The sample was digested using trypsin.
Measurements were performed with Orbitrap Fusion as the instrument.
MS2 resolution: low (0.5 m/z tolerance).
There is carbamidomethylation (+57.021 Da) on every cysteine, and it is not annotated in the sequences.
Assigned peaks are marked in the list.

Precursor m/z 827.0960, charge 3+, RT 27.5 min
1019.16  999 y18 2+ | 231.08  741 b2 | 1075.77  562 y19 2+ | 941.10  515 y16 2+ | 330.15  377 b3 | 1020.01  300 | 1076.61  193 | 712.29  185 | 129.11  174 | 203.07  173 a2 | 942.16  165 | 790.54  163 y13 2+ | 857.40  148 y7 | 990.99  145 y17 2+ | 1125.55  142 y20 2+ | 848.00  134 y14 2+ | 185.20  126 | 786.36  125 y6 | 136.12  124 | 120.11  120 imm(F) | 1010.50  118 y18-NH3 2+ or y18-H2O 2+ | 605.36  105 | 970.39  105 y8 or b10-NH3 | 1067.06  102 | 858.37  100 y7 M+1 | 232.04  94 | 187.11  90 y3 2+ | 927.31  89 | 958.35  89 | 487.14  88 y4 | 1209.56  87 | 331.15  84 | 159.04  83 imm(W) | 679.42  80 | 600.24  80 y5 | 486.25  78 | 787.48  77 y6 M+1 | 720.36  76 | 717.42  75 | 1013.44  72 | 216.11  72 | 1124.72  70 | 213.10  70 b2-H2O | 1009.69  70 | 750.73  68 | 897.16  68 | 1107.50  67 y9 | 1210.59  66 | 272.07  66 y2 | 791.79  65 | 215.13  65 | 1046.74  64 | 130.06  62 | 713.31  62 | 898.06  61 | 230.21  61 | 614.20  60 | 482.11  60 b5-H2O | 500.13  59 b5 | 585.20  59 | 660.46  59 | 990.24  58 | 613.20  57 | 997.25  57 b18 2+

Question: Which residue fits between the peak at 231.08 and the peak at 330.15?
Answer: Peak-to-peak difference 99.07; matches valine (V), residue mass 99.07.

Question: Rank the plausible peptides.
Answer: TEVIGVSVDSHFTHLAWINTPR
Confidence in the match: almost certain, 99%

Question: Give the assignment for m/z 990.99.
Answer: That peak, m/z 990.99, is y17 2+: the last 17 residues (VSVDSHFTHLAWINTPR), charge 2+.

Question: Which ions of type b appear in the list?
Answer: b2, b3, b5 and b18.